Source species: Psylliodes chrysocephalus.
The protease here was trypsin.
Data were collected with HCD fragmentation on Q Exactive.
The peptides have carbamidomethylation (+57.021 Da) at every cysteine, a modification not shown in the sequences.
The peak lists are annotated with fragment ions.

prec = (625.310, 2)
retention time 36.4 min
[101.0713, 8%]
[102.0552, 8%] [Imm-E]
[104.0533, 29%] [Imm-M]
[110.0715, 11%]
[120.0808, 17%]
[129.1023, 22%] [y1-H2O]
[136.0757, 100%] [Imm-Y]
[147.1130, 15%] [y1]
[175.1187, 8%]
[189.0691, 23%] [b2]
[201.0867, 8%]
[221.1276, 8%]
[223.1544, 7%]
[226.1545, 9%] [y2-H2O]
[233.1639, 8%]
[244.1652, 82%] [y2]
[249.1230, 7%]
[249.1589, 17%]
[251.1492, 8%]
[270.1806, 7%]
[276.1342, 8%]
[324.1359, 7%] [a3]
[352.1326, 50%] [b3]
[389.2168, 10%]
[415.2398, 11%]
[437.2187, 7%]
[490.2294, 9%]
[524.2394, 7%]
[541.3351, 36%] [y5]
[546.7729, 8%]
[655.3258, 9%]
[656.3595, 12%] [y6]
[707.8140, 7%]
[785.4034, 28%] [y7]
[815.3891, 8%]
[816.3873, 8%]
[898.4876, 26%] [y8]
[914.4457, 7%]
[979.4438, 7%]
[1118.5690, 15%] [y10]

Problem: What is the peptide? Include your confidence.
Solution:
1) MGYLEDPTVPK	0.99